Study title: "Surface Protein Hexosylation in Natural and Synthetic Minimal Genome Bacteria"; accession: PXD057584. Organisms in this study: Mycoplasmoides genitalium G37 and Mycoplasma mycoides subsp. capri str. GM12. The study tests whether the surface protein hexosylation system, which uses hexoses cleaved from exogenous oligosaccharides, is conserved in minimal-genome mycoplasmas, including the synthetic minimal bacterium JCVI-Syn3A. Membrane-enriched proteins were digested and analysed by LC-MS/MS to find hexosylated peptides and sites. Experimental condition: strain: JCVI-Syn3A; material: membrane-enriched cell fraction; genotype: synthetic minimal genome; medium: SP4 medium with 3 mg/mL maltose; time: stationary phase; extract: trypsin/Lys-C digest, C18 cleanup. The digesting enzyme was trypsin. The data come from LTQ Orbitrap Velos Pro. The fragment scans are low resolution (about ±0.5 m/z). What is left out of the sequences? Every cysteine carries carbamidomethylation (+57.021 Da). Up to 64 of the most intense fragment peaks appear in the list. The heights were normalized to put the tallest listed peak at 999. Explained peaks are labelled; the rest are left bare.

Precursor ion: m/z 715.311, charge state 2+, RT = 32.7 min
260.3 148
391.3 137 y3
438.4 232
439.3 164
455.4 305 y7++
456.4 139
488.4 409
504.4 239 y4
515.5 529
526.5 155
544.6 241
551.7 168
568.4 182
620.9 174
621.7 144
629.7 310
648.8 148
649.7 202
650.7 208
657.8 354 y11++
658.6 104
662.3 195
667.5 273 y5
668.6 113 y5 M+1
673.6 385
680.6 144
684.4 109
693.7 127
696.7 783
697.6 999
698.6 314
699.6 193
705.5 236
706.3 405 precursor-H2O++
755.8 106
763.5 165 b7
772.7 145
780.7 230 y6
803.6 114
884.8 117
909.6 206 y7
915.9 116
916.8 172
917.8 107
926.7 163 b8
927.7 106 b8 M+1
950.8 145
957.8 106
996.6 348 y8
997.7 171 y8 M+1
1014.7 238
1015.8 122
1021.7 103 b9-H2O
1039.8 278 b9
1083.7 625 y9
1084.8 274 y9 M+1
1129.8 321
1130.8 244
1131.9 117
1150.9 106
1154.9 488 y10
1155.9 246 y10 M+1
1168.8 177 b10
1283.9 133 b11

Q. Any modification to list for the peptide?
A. No, there is none to report.

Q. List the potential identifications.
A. DCASSELYLEDK
Probability: 0.99
Alternative assignments: none

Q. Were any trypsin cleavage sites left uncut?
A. Zero.

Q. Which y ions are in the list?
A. y3, y4, y5, y6, y7, y8, y9, y10 and y11.